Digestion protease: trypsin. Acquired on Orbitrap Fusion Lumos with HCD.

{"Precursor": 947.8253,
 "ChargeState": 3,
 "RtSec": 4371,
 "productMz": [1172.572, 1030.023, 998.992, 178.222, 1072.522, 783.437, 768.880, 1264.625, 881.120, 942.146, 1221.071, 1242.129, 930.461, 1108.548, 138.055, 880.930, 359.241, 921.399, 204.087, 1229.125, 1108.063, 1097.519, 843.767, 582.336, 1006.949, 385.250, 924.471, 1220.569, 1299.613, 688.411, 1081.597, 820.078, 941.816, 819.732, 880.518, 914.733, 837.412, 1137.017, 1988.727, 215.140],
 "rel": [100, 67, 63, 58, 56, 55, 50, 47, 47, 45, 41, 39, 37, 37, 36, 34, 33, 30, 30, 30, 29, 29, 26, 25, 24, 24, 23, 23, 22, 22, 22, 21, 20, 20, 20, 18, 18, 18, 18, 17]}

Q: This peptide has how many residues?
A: 25 residues.

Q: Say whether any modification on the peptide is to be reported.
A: Yes, report carbamidomethylation on C14.

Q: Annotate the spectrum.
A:
y3: 359.241
y7: 783.437
y13(2+): 768.880
y14(2+): 837.412
y15(2+): 880.930
y16(2+): 930.461
y17(2+): 998.992
y18(2+): 1072.522
y19(2+): 1108.063
y20(2+): 1172.572
y21(2+): 1229.125
y22(2+): 1264.625
y23(3+): 881.120
b4: 385.250
b10: 1081.597
b18(2+): 1030.023
b22(2+): 1242.129
precursor-H2O(3+): 941.816
precursor-NH3(3+): 942.146

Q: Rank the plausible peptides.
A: SLLALEAFHVSHPC(cam)RQPDTPPELRA
How sure: firm